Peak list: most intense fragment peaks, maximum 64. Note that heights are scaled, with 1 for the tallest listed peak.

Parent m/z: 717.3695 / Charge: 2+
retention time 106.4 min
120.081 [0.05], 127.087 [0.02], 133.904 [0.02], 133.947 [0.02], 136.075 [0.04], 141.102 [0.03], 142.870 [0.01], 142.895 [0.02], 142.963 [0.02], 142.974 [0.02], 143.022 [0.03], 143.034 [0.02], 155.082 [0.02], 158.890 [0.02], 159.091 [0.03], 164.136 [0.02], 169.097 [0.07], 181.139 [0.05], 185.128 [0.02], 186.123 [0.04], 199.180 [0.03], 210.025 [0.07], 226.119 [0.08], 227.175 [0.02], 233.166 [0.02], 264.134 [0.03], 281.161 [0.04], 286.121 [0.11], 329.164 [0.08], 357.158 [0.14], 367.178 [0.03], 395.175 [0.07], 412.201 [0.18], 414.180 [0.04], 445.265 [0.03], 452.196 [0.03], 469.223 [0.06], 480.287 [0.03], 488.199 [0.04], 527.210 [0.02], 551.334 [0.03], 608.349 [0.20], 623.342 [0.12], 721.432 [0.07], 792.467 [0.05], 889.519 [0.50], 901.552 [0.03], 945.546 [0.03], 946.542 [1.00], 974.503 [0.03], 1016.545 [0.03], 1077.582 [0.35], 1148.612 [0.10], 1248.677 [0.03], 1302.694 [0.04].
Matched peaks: 181.139 is y1 +R[Label:13C(6)], 480.287 is y4 +GIE, 608.349 is y6 +GA, 721.432 is y7 +L, 792.467 is y8 +A, 889.519 is y9 +P, 445.265 is y9^2, 946.542 is y10 +G, 1077.582 is y11 +M, 1148.612 is y12 +A, 623.342 is y13^2 +P, 1302.694 is y14 +G, 286.121 is b3 +MGP, 357.158 is b4 +A, 488.199 is b5 +M, 527.210 is b6-H2O, 329.164 is a4, 127.087 is int(GP-CO), 141.102 is int(PA-CO), 155.082 is int(GP), 169.097 is int(PA), 185.128 is int(AL), 226.119 is int(GPA)
Best hit: MGPAMGPALGAGIER[Label:13C(6)] [99%]
Chemical formula: C54[13C]6H102N18O18S2; Calculated mass: 1432.7262 Da; Error: -1.2 ppm; Share of listed intensity explained: 73%; Backbone bonds with an ion: 11 of 14; Species: Homo sapiens; Neutral mass: 1432.724 Da; Order not shown by the fragments: G10-A11, G12-E14

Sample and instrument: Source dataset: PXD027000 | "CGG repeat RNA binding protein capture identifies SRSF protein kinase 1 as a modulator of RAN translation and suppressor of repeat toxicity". Source species: Homo sapiens. The sample: strain: HEK293T; material: cells; extract: FLAG pull-down of PP7-tagged RNA. Protein digestion was performed with trypsin. Instrument: Orbitrap Fusion, HCD.